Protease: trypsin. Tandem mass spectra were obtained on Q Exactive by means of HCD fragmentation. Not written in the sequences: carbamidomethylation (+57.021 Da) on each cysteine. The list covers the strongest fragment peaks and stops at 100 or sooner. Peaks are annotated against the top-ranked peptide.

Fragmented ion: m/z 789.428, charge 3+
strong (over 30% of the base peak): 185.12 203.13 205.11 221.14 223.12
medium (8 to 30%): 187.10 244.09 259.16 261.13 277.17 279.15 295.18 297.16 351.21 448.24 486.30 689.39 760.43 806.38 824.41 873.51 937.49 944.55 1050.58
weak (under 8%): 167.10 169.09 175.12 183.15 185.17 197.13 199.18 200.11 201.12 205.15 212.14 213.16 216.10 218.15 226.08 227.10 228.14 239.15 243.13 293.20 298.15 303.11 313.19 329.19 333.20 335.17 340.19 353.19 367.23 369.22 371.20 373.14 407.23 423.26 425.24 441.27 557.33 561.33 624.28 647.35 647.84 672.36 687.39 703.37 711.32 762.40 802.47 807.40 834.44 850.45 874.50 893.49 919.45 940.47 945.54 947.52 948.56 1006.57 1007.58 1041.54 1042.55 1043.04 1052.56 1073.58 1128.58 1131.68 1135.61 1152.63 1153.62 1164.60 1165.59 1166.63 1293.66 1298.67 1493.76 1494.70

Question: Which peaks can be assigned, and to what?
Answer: 937.49 b8; 760.43 y7; 1050.58 b9; 873.51 y8; 824.41 b7; 944.55 y9; 448.24 y4; 689.39 y6; 561.33 y5; 1073.58 y10; 313.19 int(LAQ); 711.32 b6; 218.15 y2; 672.36 y6-NH3; 1164.60 b10; 1298.67 y12-H2O; 329.19 y3-H2O; 624.28 b5; 201.12 y2-NH3; 1293.66 b11; 373.14 int(NEE); 303.11 b2; 1493.76 b13

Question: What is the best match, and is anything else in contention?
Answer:
  [+42.0106]-MELAHSLLLNEEALAQITEAK 99%

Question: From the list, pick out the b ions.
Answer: b2, b5, b6, b7, b8, b9, b10, b11 and b13.